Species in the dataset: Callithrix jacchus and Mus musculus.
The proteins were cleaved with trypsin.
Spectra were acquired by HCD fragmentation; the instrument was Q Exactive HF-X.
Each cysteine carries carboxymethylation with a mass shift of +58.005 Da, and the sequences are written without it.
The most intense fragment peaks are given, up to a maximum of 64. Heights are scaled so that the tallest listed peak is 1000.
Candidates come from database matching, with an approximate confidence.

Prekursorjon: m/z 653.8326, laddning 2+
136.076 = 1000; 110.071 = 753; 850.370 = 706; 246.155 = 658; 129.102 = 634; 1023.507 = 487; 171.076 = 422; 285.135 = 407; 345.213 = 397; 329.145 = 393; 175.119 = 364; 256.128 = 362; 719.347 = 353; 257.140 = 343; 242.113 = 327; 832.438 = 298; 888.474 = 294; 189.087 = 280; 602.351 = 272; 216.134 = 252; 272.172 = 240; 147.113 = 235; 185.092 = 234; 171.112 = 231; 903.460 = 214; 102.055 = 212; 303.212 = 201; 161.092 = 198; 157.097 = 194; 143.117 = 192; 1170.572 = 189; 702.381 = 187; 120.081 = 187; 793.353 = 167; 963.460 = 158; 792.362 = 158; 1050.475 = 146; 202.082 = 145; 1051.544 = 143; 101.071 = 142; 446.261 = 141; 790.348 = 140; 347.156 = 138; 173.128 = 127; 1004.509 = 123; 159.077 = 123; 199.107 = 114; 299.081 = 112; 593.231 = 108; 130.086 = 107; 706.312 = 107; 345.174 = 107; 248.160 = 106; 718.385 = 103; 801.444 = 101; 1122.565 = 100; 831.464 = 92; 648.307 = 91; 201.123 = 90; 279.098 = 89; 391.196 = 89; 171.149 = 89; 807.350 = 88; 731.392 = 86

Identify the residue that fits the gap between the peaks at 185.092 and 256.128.
A difference of 71.036 is observed; it matches alanine (A), residue mass 71.037.

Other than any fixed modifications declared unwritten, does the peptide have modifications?
None.

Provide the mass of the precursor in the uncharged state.
1305.651 Da, from (m/z − 1.00728) × 2.

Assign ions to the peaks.
y1 +R at 175.12 | y2 +P at 272.17 | y6 at 702.38 | y7 +V at 801.44 | y8 +S at 888.47 | y9 +Y at 1051.54 | y10 +A at 1122.57 | b2 +SP at 185.09 | b3 +A at 256.13 | a2 at 157.10 | immonium E at 102.06 | immonium Y at 136.08

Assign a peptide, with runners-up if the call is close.
SPAYSVSTIEPR
P(correct): 0.99